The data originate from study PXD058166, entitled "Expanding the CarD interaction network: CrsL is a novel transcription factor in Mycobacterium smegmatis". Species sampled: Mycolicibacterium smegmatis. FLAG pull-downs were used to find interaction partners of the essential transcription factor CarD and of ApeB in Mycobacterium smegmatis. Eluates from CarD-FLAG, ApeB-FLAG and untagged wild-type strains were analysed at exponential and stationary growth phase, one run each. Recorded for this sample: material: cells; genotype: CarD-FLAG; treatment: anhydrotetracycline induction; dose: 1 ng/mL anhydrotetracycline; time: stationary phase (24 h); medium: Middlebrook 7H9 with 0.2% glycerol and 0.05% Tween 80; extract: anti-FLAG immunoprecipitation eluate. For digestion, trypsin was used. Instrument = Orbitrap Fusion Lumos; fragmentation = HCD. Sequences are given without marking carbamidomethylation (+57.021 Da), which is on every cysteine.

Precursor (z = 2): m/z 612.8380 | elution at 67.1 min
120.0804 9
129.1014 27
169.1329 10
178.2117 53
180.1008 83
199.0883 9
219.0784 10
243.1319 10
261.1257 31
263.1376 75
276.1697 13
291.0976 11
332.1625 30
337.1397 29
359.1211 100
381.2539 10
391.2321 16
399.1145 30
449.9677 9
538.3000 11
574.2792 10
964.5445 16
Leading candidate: LM[Oxidation]ALELFKPF, 99%
Mods: oxidation on M2 | Molecular formula: C60H93N11O14S | Monoisotopic mass: 1223.6624 Da | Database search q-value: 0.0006 | Species: Mycolicibacterium smegmatis | Neutral mass: 1223.661 Da | Cleavage: one end was not made by the enzyme | Stretches of unproven order: L1-M2, L4-L6, P9-F10
Ions assigned: 263.1376: y2+ | 261.1257: b2+ | 332.1625: b3+ | 964.5445: y8+ | 391.2321: y3+ | 538.3000: y4+ | 120.0804: immonium F